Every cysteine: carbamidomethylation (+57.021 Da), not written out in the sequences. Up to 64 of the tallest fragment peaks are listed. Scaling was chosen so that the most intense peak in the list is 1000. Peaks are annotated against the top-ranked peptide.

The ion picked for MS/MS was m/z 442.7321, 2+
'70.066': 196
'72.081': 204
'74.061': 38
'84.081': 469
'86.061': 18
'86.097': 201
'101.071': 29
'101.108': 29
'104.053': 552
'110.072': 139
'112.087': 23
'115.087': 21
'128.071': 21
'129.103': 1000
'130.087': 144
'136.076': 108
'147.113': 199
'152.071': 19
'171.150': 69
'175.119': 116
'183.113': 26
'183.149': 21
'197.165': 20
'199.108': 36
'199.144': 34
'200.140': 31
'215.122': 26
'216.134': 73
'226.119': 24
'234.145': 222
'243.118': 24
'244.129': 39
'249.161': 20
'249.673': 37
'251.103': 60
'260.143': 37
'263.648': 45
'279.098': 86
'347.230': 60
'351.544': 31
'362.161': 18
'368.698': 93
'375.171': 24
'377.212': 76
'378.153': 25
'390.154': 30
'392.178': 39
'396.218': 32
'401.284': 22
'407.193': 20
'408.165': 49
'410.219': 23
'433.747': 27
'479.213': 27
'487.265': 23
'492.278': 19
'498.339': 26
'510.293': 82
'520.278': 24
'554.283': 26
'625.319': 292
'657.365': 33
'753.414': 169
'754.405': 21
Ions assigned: y1 147.113, y2 234.145, y3 347.230, y4 510.293, y5 625.319, y6 753.414, y6(2+) 377.212, b2 260.143, b3 375.171, y1-H2O 129.103, y1-NH3 130.087, y2-H2O 216.134, y4-H2O 492.278, y6-NH3(2+) 368.698, b2-NH3 243.118, int. KD 244.129, int. DY-CO 251.103, int. DY 279.098, int. KDY 407.193, int. DYLS 479.213, int. KDYL 520.278, immonium K-NH3 84.081, immonium L/I 86.097, immonium K 101.108, immonium M 104.053, immonium Y 136.076
Suggested sequence: MKDYLSK - almost certain
Elemental formula: C39H65N9O12S; Calculated mass: 883.4473 Da; Explained intensity: 72%; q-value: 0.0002; Source protein: Pyruvate:ferredoxin oxidoreductase (nifJ, B0MBA7); Location: 953-959; Stretches of unproven order: none

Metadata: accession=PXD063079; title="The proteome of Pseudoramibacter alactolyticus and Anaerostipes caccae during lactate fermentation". The study's record names Anaerostipes caccae and Pseudoramibacter alactolyticus. Cleaved with trypsin. Instrument = Q Exactive; fragmentation = HCD.